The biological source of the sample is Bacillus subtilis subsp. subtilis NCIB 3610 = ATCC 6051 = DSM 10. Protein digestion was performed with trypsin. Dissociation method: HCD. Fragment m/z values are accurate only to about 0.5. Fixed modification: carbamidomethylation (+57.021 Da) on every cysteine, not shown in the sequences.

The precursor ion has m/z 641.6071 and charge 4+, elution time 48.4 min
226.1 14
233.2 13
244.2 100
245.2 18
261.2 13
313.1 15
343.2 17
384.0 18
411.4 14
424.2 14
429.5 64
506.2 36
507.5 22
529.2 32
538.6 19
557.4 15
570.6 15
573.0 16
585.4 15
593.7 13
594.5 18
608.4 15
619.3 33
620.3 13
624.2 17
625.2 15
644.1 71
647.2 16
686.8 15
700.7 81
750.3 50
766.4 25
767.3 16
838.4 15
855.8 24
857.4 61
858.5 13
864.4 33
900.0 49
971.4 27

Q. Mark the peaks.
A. y2-H2O (226.1) | y2 (244.2) | y3 (343.2) | b12^3+ (429.5) | y4 (506.2) | y16^3+ or b16^3+ (557.4) | b10^2+ (573.0) | b11^2+ (608.4) | y5 (619.3) | y5 13C (620.3) | b12^2+ (644.1) | b20^3+ (686.8) | b13^2+ (700.7) | b14^2+ (750.3) | y6 (766.4) | y6 13C (767.3) | b17^2+ (864.4)

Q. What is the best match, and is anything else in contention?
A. VDEHKLTALHAALVNGGAFLYVPK
Match probability: 99%